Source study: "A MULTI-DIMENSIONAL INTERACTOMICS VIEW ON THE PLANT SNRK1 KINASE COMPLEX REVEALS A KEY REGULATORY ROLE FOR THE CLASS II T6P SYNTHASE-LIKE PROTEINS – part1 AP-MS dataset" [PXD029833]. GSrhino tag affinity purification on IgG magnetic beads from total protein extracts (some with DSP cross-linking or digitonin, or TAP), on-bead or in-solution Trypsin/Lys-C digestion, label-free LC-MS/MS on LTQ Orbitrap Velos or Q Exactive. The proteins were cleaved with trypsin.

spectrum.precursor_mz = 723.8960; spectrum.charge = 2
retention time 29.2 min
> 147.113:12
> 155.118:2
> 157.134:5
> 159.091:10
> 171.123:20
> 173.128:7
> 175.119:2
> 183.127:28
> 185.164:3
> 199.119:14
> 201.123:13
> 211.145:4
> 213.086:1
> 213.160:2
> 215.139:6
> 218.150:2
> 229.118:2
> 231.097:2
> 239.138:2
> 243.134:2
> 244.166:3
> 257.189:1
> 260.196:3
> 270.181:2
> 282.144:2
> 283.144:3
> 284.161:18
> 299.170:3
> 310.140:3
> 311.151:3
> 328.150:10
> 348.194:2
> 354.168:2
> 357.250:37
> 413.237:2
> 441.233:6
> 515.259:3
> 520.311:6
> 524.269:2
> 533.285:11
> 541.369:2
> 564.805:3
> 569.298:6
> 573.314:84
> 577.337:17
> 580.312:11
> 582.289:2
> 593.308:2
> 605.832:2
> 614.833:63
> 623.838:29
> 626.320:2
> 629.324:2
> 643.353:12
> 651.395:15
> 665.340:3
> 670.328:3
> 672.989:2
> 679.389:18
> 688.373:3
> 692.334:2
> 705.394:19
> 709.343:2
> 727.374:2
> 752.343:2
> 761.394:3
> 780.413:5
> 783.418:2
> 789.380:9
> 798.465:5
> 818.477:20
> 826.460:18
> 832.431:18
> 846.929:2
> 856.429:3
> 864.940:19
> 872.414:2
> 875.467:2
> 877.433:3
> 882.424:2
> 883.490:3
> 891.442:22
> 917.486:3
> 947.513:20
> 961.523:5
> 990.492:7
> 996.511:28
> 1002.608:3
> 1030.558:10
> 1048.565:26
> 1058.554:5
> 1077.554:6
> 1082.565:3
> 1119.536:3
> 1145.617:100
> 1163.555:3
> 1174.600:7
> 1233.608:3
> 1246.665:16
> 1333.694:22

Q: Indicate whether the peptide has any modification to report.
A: None.

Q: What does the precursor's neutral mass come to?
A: 1445.777 Da, calculated as (m/z − 1.00728) × 2.

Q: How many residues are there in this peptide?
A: Length: 13 residues.

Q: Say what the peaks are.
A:
- y10, 1145.617
- y10(2+), 573.314
- y11-H2O(2+), 614.833
- y3, 357.250
- y11(2+), 623.838
- y9, 1048.565
- y12, 1333.694
- y8, 947.513
- y7, 818.477
- y6, 705.394
- b3-H2O, 284.161
- y5, 577.337
- y11, 1246.665
- b2, 201.123
- y1, 147.113
- int PTE, 328.150
- y9-H2O, 1030.558
- a2, 173.128
- int EI-CO, 215.139
- int PTEI, 441.233
- y4, 520.311
- int PI, 211.145
- y10-NH3(2+), 564.805
- int PTE-H2O, 310.140
- y2, 260.196
- int IQG, 299.170
- y6-NH3, 688.373
- int EI, 243.134
- int TE, 231.097
- int TE-H2O, 213.086

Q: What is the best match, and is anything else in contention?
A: ISTPTEIQGYPIK
Probability correct: 0.99

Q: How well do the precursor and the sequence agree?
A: Using the theoretical m/z of 723.8956, one obtains an error of +0.6 ppm.

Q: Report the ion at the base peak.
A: m/z 1145.617: y10, the last 10 residues (PTEIQGYPIK), charge 1+.

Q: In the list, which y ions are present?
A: y1, y2, y3, y4, y5, y6, y7, y8, y9, y10, y11 and y12.

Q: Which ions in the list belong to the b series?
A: b2.